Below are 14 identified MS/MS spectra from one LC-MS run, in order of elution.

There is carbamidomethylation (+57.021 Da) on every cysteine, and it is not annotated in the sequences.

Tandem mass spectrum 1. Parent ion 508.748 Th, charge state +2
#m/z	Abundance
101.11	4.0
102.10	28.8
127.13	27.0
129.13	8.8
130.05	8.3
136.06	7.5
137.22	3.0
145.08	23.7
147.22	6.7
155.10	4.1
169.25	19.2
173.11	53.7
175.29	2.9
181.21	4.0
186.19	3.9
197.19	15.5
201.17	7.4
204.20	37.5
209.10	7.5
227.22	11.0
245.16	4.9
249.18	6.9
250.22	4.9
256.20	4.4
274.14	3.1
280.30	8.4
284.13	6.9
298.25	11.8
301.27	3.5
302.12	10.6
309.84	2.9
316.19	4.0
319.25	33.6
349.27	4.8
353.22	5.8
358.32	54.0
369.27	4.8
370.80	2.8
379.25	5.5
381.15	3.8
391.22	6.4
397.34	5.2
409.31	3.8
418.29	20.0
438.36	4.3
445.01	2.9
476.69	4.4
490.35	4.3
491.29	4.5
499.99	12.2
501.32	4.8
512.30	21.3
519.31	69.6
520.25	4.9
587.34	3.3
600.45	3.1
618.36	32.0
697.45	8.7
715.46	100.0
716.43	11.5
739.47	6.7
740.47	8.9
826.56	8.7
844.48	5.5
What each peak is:
y1 147.22
y2 204.20
y3 319.25
y4 418.29
y5 519.31
y6 618.36
y7 715.46
y7²⁺ 358.32
y8 844.48
b2 173.11
b3 302.12
y1-H2O 129.13
y2-H2O 186.19
y5-H2O 501.32
y6-H2O 600.45
y7-H2O 697.45
y8-H2O 826.56
b2-H2O 155.10
b3-H2O 284.13
b4-H2O 381.15
a2 145.08
a3 274.14
parent-H2O²⁺ 499.99
y5 iso1 520.25
y7 iso1 716.43
Possible sequences: {"GDEPVTVDGK": 0.99}
Elemental formula: C42H69N11O18; Observed mass: 1015.481 Da

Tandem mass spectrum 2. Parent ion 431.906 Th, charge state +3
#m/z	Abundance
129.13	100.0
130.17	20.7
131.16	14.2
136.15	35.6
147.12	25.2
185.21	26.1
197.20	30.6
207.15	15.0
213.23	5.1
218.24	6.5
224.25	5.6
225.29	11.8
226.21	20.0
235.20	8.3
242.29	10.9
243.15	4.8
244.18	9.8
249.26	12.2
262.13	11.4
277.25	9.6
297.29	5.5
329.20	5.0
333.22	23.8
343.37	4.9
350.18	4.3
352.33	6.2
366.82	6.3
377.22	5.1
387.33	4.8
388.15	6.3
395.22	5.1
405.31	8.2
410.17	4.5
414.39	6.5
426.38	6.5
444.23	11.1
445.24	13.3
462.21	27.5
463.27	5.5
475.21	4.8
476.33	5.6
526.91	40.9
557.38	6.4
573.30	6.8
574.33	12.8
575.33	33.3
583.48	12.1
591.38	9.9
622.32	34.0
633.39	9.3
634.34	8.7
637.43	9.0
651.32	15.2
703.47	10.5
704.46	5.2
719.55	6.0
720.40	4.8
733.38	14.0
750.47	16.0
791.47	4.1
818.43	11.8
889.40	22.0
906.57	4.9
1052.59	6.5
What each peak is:
y1 147.12
y2 262.13
y3 333.22
y4 462.21
y5 575.33
y6 703.47
y6²⁺ 352.33
y7 818.43
y8 889.40
y9 1052.59
y9²⁺ 526.91
y10²⁺ 583.48
b2 242.29
b3 405.31
b4 476.33
b5 591.38
b6 719.55
y1-H2O 129.13
y2-H2O 244.18
y4-H2O 444.23
y5-H2O 557.38
y6-H2O²⁺ 343.37
b2-H2O 224.25
b3-H2O 387.33
b3-NH3 388.15
b5-H2O 573.30
a3 377.22
y8²⁺ or y4-NH3 445.24
Imm-Y 136.15
y4 iso1 463.27
y6 iso1 704.46
Possible sequences: {"KIYADKLEADK": 0.99}
Elemental formula: C58H96N14O19; Observed mass: 1292.696 Da

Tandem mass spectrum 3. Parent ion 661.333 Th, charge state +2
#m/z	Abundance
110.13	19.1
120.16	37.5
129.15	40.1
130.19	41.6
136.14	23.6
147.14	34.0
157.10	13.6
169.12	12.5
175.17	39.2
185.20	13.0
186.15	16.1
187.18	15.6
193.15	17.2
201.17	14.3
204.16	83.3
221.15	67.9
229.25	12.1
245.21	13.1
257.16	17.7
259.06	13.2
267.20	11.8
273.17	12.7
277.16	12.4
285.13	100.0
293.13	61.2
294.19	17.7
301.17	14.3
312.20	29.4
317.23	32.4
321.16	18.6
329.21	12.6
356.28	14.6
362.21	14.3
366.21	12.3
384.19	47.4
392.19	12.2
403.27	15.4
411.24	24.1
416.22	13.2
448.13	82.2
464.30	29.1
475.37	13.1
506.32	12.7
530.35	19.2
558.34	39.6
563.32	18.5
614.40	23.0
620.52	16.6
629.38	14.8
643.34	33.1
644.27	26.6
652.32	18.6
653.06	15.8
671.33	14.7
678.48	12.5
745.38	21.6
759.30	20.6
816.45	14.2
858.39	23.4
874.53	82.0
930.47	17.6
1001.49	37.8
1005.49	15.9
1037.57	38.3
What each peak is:
y1 147.14
y2 204.16
y3 317.23
y4 464.30
y5 563.32
y6 678.48
y8 874.53
y9 1037.57
b2 285.13
b3 448.13
b6 759.30
b7 858.39
b8 1005.49
y1-H2O 129.15
y2-H2O 186.15
b2-H2O 267.20
a2 257.16
parent-H2O²⁺ 652.32
Imm-H 110.13
Imm-F 120.16
Imm-Y 136.14
Possible sequences: {"M[Oxidation]HYPVDVFIGK": 0.99}
Elemental formula: C62H92N14O16S; Observed mass: 1320.651 Da

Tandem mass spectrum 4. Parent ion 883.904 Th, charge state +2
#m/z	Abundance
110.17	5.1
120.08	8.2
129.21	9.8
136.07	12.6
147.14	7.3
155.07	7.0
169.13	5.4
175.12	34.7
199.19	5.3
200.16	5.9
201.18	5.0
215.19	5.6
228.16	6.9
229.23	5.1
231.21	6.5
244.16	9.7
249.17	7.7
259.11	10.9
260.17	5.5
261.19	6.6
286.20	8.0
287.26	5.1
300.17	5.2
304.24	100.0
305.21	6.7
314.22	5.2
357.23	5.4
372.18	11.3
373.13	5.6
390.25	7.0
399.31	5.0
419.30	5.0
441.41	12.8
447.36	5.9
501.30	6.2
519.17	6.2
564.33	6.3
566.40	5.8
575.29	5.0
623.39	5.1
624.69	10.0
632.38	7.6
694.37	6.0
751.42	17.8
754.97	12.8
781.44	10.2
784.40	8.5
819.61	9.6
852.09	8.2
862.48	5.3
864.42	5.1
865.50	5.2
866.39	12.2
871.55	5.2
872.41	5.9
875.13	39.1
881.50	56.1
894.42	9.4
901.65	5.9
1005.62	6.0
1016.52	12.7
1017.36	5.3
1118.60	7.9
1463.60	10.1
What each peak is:
y1 175.12
y2 304.24
y3 419.30
y5 623.39
y6 751.42
y7 866.39
y10²⁺ 624.69
y12²⁺ 754.97
y13²⁺ 819.61
b2 259.11
b3 390.25
b4 519.17
b5 632.38
b8 1016.52
b12 1463.60
y2-H2O 286.20
y9-NH3 1118.60
b3-H2O 372.18
b4-H2O 501.30
a2 231.21
parent-H2O²⁺ 875.13
Imm-F 120.08
b8 iso1 1017.36
Possible sequences: {"EEMELIRDQFGDER": 0.99}
Elemental formula: C73H115N21O28S; Observed mass: 1765.793 Da

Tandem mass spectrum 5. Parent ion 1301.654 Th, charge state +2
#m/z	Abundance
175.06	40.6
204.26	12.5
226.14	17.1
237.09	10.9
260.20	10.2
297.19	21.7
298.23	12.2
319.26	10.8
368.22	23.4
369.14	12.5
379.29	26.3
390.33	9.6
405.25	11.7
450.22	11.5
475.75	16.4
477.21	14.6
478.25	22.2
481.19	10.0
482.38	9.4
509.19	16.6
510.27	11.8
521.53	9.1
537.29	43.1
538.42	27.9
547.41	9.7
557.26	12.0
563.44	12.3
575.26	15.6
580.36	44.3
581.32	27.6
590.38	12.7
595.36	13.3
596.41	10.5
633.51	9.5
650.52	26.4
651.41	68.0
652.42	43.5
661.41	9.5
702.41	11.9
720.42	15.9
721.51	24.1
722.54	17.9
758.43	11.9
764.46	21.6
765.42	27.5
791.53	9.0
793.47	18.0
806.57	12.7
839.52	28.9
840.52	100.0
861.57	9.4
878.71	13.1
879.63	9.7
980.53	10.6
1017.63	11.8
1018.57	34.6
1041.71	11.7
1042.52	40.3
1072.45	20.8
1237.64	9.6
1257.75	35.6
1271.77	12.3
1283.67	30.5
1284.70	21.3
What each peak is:
y2 204.26
y3 319.26
y4 390.33
y5 477.21
y6 590.38
y7 661.41
y9 861.57
y11 1072.45
b3 379.29
b4 478.25
b7 806.57
a2 237.09
a4 450.22
Possible sequences: {"TYNVVKTFDTPTYPNSLALSADGK": 0.90}
Elemental formula: C117H180N28O39; Observed mass: 2601.293 Da

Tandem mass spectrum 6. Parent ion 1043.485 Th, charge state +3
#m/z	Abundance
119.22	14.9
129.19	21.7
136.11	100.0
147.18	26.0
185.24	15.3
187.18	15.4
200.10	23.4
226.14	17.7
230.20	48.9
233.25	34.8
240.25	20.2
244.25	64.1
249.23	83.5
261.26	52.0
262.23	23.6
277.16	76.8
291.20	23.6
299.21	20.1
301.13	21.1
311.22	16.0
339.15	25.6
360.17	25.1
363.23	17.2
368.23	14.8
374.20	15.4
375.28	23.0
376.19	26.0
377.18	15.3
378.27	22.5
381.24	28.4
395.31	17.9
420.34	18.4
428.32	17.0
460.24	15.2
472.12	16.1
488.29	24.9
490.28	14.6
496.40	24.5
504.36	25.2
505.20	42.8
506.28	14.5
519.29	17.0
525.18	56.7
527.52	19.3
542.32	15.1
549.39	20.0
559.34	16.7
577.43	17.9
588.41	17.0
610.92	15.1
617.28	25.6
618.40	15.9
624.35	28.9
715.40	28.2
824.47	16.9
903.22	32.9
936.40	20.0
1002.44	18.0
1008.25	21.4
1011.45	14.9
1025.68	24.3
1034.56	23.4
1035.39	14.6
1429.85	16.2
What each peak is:
y1 147.18
y2 244.25
y3 381.24
y4 496.40
y8 1002.44
y12²⁺ 715.40
b2 277.16
b3 378.27
b5 577.43
y1-H2O 129.19
y2-H2O 226.14
y3-H2O 363.23
b3-H2O 360.17
b4-H2O 488.29
b5-H2O 559.34
b6-NH3 617.28
a2 249.23
Imm-Y 136.11
Possible sequences: {"YLTQAGEGVM[Oxidation]ELDYLPSDKVYEDDHPK": 0.90}
Elemental formula: C138H206N32O49S; Observed mass: 3127.433 Da

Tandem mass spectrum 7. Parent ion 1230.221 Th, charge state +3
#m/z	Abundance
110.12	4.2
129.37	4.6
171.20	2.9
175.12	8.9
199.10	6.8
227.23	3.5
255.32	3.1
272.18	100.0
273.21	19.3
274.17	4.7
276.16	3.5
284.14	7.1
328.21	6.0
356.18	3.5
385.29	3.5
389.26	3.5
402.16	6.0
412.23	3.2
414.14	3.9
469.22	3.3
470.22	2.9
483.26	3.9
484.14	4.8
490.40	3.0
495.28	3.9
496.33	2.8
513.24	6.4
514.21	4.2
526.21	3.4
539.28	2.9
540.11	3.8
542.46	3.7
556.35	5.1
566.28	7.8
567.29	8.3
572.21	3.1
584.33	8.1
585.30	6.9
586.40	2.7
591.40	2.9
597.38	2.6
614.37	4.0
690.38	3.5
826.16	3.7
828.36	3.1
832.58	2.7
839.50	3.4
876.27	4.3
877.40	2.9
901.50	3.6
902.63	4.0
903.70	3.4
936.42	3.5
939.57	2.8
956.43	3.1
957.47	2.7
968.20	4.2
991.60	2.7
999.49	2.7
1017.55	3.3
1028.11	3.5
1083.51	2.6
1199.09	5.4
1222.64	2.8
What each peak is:
y1 175.12
y2 272.18
y5 614.37
y8 901.50
y15²⁺ 828.36
b2 199.10
b3 328.21
b4 385.29
b5 513.24
b6 584.33
b18²⁺ 1017.55
y4-NH3 469.22
y9-NH3 999.49
b5-H2O 495.28
b6-NH3 567.29
a2 171.20
Imm-H 110.12
Possible sequences: {"TPEGQAPEEIIMDQHEEVEAVEPNDSAEQVDPR": 0.90}
Elemental formula: C153H238N42O62S; Observed mass: 3687.641 Da

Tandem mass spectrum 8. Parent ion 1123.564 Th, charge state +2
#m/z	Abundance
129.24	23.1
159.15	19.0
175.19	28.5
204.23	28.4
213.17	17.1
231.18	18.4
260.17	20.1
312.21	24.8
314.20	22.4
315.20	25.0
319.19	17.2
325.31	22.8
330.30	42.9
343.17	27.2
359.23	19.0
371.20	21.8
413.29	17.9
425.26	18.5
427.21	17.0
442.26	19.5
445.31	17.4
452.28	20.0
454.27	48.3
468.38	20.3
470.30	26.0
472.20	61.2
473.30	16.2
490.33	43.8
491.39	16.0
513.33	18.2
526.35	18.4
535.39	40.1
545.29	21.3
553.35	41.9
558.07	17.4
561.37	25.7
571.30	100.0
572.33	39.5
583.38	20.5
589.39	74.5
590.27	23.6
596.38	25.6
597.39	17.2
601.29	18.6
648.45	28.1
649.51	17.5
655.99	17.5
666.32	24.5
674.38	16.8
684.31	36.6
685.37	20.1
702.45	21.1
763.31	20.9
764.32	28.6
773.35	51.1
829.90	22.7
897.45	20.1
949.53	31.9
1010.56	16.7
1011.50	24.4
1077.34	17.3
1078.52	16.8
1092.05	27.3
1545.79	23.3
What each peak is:
y2 204.23
y3 319.19
y5 535.39
y6 648.45
y7 763.31
y8 949.53
y14²⁺ 773.35
b3 260.17
b5 490.33
b6 589.39
b7 702.45
y1-H2O 129.24
b4-H2O 343.17
b5-H2O 472.20
b6-H2O 571.30
b7-H2O 684.31
a6 561.37
a7 674.38
b5-H2O iso1 473.30
b5 iso1 491.39
b6-H2O iso1 572.33
b6 iso1 590.27
b7-H2O iso1 685.37
Possible sequences: {"TGTTEVIPGLAEKWDISEDGK": 0.99}
Elemental formula: C98H156N24O36; Observed mass: 2245.113 Da

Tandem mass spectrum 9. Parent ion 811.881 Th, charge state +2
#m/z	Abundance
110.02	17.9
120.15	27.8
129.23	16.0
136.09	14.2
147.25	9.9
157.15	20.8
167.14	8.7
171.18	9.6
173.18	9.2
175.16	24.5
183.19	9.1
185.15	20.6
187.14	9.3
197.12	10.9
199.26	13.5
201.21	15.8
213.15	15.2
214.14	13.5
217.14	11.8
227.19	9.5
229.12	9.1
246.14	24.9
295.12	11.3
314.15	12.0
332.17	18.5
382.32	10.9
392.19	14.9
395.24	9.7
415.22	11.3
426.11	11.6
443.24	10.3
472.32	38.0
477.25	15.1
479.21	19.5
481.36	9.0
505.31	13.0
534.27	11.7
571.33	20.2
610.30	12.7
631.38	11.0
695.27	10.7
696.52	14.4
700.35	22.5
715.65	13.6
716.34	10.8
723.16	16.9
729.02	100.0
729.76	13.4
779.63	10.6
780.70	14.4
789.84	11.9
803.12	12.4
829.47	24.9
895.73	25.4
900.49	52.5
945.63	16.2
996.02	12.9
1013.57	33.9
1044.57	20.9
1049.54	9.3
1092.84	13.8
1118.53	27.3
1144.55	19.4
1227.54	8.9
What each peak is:
y1 175.16
y2 246.14
y4 472.32
y5 571.33
y6 700.35
y7 829.47
y7²⁺ 415.22
y8 900.49
y9 1013.57
y10 1144.55
b2 185.15
b3 332.17
b4 479.21
b5 610.30
y2-NH3 229.12
b2-H2O 167.14
b3-H2O 314.15
a6 695.27
a2 or y1-H2O 157.15
parent-H2O²⁺ 803.12
Imm-F 120.15
Possible sequences: {"SPFM[Oxidation]MLAEEVPEAR": 0.95}
Elemental formula: C70H111N17O23S2; Observed mass: 1621.747 Da

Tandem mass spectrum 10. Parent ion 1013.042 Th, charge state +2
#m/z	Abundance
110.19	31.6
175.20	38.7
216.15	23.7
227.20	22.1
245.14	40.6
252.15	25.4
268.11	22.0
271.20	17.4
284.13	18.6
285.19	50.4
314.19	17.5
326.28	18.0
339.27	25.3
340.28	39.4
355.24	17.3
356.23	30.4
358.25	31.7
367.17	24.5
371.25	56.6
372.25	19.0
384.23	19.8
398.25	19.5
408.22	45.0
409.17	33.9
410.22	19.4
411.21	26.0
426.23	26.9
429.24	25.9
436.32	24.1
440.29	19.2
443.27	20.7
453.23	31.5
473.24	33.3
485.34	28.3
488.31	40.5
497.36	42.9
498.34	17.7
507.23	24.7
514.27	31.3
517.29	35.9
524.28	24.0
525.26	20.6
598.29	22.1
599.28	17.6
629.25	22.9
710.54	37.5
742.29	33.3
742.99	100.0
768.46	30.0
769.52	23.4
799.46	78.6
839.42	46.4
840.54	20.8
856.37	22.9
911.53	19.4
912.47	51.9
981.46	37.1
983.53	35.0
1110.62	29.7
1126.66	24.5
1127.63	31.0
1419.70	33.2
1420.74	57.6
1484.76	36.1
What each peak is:
y1 175.20
y3 371.25
y4 485.34
y5 598.29
y8 839.42
y11 1126.66
y14²⁺ 742.29
b5 429.24
b4-NH3 355.24
b5-H2O 411.21
b6-H2O 524.28
a6 514.27
y7 or b8-H2O 768.46
y8 iso1 840.54
Possible sequences: {"ASVNGLPM[Oxidation]IDTAAGLLNPVR": 0.85, "ASVNGLPMIDTSAGLLNPVR": 0.10}
Another sequence also explains some of the peaks.
Elemental formula: C87H149N25O28S; Observed mass: 2024.069 Da

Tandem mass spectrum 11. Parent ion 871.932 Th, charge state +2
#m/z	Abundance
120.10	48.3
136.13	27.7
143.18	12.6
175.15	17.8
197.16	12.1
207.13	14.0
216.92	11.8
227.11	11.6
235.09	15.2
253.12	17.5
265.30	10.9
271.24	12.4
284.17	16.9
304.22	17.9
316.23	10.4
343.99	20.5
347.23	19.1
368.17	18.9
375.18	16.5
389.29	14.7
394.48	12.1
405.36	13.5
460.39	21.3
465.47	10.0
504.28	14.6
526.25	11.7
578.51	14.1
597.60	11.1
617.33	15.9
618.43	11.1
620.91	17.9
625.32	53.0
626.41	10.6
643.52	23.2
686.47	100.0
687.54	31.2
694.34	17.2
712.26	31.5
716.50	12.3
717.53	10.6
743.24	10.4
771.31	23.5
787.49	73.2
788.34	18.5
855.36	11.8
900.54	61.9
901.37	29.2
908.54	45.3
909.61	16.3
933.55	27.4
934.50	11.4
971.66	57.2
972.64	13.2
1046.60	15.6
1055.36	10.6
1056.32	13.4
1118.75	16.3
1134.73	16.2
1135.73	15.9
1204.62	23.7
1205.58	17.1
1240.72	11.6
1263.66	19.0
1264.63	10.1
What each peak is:
y3 389.29
y4 504.28
y5 617.33
y6 716.50
b2 235.09
b3-H2O 304.22
b4-H2O 375.18
a2 207.13
Possible sequences: {"FSSAFSALSEVLDNQK": 0.90}
Elemental formula: C77H119N19O27; Observed mass: 1741.849 Da

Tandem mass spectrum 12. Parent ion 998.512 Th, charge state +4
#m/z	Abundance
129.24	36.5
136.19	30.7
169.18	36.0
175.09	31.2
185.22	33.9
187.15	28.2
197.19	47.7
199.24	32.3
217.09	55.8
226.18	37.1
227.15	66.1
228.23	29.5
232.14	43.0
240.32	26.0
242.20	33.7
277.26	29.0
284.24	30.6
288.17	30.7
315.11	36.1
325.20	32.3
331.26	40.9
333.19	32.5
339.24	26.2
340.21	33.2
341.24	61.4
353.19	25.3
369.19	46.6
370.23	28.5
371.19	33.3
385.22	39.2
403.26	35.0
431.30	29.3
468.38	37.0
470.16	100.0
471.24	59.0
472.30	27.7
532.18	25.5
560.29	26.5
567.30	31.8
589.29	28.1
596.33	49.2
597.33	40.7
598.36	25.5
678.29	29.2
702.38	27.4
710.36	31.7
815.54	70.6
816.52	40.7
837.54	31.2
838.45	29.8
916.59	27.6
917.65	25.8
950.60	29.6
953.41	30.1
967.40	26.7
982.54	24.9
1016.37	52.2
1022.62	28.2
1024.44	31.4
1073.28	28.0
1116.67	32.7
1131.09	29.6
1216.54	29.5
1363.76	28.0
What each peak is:
y1 175.09
y2 232.14
y3 331.26
y5 596.33
y7 837.54
y8 950.60
y12 1363.76
y18²⁺ 967.40
b4 369.19
b5 470.16
b6 567.30
y10-H2O 1116.67
b7-H2O 678.29
a3 226.18
Possible sequences: {"[Gln->pyro-Glu]-QAADTPEIQQLQQQVADNPQDAALATQLALQLHQVGR": 0.90}
Elemental formula: C170H276N52O59; Observed mass: 3990.019 Da

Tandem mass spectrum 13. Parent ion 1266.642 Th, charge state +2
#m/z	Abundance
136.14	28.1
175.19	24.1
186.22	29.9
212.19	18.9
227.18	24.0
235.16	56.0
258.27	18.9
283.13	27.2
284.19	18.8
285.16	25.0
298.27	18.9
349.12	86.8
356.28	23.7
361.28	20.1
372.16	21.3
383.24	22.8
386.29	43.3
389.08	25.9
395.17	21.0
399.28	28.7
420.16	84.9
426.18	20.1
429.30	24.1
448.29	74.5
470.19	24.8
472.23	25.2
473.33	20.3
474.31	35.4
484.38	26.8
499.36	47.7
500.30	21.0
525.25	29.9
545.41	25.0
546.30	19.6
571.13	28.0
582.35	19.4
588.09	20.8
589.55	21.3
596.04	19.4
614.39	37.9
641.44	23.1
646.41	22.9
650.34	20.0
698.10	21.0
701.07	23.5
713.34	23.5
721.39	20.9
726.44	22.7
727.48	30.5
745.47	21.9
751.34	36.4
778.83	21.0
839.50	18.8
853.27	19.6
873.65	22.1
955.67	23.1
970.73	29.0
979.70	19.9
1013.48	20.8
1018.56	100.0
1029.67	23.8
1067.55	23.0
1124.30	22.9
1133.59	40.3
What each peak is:
y5 650.34
y6 751.34
y9 1018.56
b2 235.16
b3 349.12
b4 448.29
b5 545.41
b6 646.41
b7 745.47
b10 1029.67
b7-H2O 727.48
Possible sequences: {"SM[Oxidation]NVPTVNLGMALGLPAVTDTWTK": 0.90}
Elemental formula: C111H182N28O35S2; Observed mass: 2531.269 Da

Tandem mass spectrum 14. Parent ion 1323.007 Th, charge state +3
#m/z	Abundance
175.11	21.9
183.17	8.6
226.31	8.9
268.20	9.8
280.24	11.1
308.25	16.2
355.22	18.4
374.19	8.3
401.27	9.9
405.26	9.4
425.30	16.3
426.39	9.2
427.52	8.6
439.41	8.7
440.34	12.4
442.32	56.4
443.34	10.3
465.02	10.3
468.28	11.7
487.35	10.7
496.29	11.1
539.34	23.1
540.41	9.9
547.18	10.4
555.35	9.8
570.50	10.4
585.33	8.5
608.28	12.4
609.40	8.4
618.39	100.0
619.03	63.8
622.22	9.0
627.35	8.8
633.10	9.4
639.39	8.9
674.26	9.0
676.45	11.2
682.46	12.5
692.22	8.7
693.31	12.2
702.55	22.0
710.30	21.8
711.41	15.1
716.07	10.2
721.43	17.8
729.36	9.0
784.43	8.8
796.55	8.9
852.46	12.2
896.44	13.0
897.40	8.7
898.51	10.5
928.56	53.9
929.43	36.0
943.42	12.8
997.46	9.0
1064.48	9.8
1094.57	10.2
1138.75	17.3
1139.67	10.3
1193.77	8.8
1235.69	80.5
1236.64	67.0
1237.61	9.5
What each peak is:
y1 175.11
y4 442.32
y5 555.35
y6 702.55
y8 928.56
y8²⁺ 465.02
y10 1138.75
y11 1235.69
y11²⁺ 618.39
b5 547.18
b6 710.30
b9 1064.48
y4-NH3 425.30
b6-NH3 693.31
y4 iso1 443.34
y8 iso1 929.43
y10 iso1 1139.67
y11 iso1 1236.64
Possible sequences: {"AAFEQYPQEIASIIVEPVAGNMNCVPPLPEFLPGLR": 0.90}
Elemental formula: C181H280N44O52S2; Observed mass: 3965.999 Da

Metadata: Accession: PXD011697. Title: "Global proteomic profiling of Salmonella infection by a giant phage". Conditions of this sample: organism: Salmonella enterica serovar Typhimurium; material: cells; medium: M9CA medium with glucose. Peptides were generated by digestion with trypsin. Instrument for these spectra: Orbitrap Fusion Lumos. Fragment m/z values are accurate only to about 0.5.